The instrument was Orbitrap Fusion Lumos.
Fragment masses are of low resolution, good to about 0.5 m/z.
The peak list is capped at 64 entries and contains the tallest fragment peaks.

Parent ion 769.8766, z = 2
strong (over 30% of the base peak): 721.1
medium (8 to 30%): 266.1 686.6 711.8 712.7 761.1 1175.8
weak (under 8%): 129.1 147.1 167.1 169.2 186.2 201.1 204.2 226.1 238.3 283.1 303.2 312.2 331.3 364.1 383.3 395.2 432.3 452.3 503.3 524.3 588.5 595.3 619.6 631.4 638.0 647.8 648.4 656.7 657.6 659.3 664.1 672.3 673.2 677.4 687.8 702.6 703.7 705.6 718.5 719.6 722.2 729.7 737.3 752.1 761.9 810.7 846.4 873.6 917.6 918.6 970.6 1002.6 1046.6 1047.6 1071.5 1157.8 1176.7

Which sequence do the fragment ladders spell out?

The precursor at m/z 769.8766, charge 2+, has a neutral mass of 1537.739 Da.

y ions in order from the C-terminus, measured from water plus a proton (19.018):
y1 147.1: +128.1 = K/Q
y2 204.2: +57.1 = G
y3 303.2: +99.0 = V
y4 432.3: +129.1 = E
y5 503.3: +71.0 = A
y6 631.4: +128.1 = K/Q
y7 718.5: +87.1 = S
y8 846.4: +127.9 = K/Q
y9 917.6: +71.2 = A
y10 1046.6: +129.0 = E
y11 1175.8: +129.2 = E
The gap from the last y ion to the whole peptide (MH+) is 362.9, which corresponds to a gap, left open

Reading, N- to C-terminus: [gap 362.9]EEA(K/Q)S(K/Q)AEVG(K/Q) (unresolved stretches are given as masses).

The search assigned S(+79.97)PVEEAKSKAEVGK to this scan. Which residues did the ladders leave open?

362.9 = S(+79.97)PV (calculated 363.120)
Peptide mass: 1537.739 Da (calculated).

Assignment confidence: very high, 99%
Fragment ions: 147.1 is y1 | 204.2 is y2 | 303.2 is y3 | 432.3 is y4 | 503.3 is y5 | 631.4 is y6 | 718.5 is y7 | 846.4 is y8 | 917.6 is y9 | 1046.6 is y10 | 1175.8 is y11 | 588.5 is y11²⁺ | 638.0 is y12²⁺ | 686.6 is y13²⁺ | 364.1 is b3 | 129.1 is y1-H2O | 186.2 is y2-H2O | 1157.8 is y11-H2O | 677.4 is y13-H2O²⁺ | 167.1 is b2-H3PO4 | 266.1 is b3-H3PO4 | 395.2 is b4-H3PO4 | 524.3 is b5-H3PO4 | 595.3 is b6-H3PO4 | 619.6 is b12-H3PO4²⁺ | 647.8 is b13-H3PO4²⁺ | 721.1 is precursor-H3PO4²⁺ | 761.1 is precursor-H2O²⁺ | 719.6 is y7 13C | 918.6 is y9 13C | 1047.6 is y10 13C | 1176.7 is y11 13C